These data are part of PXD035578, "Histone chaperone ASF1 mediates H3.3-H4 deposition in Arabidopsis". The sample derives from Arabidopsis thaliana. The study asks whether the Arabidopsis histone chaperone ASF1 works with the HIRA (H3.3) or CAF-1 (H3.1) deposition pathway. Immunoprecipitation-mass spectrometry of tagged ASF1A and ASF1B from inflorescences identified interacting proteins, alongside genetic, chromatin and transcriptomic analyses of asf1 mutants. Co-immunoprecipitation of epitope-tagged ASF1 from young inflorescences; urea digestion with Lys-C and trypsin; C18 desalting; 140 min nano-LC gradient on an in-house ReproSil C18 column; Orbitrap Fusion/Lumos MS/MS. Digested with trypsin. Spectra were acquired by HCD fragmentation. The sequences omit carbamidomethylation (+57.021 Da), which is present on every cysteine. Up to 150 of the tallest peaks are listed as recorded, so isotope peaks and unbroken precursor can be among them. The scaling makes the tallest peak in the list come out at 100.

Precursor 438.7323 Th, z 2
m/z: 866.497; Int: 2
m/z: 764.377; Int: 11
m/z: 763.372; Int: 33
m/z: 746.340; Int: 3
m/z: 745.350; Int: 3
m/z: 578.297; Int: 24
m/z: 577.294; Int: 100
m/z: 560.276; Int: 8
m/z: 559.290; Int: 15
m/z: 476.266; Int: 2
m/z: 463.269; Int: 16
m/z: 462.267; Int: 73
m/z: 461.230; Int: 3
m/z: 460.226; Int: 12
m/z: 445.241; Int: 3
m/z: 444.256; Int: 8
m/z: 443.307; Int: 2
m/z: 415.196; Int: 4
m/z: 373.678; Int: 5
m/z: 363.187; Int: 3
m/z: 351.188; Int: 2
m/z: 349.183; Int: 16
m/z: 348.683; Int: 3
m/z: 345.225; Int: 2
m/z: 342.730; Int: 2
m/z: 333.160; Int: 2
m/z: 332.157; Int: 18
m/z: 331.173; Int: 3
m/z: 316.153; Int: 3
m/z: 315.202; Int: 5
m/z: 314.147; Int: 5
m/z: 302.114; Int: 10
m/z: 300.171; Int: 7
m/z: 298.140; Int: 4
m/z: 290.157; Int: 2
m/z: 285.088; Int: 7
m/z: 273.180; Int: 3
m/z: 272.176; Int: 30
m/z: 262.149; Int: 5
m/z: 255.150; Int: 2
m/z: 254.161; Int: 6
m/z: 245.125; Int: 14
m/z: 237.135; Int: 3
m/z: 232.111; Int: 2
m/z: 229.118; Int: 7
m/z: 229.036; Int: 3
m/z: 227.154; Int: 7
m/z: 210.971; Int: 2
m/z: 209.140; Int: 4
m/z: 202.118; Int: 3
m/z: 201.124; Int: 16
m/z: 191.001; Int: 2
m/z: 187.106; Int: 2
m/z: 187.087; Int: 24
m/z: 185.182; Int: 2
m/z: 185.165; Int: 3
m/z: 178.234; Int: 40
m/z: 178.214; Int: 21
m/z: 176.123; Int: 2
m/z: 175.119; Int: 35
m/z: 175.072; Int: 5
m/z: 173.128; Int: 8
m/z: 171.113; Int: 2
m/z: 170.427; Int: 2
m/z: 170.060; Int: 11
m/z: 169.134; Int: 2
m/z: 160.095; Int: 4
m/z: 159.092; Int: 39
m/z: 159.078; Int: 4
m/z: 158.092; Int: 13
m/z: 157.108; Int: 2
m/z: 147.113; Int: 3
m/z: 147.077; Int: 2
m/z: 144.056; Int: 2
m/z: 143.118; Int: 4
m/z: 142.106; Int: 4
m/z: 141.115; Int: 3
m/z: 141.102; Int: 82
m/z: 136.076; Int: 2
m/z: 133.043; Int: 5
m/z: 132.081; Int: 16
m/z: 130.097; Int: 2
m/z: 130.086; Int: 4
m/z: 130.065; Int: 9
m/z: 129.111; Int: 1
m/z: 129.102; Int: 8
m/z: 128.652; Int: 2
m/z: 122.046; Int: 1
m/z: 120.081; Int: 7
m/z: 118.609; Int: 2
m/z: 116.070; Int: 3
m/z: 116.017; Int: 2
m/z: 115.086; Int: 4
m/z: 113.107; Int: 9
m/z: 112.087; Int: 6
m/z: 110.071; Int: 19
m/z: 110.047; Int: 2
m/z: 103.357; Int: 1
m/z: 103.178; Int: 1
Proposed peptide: LWDISSR
Match confidence: 0.99
Modifications: none
Chemical formula: C39H61N11O12
Bond coverage: 6 of 6
Residues whose order the peaks leave open: none
Assigned peaks: [(175.119, "y1"), (262.149, "y2"), (349.183, "y3"), (462.267, "y4"), (577.294, "y5"), (763.372, "y6"), (300.171, "b2"), (415.196, "b3"), (157.108, "y1-H2O"), (158.092, "y1-NH3"), (245.125, "y2-NH3"), (331.173, "y3-H2O"), (332.157, "y3-NH3"), (444.256, "y4-H2O"), (445.241, "y4-NH3"), (746.340, "y6-NH3"), (373.678, "y6-NH3++"), (272.176, "a2"), (147.077, "int. SS-CO"), (173.128, "int. IS-CO"), (175.072, "int. SS"), (201.124, "int. IS"), (229.118, "int. DI"), (298.140, "int. DIS-H2O"), (302.114, "int. WD"), (316.153, "int. DIS"), (112.087, "Imm-R-NH3"), (159.092, "Imm-W"), (160.095, "Imm-W iso1"), (176.123, "y1 iso1"), (273.180, "a2 iso1"), (333.160, "y3-NH3 iso1"), (463.269, "y4 iso1"), (578.297, "y5 iso1"), (764.377, "y6 iso1")]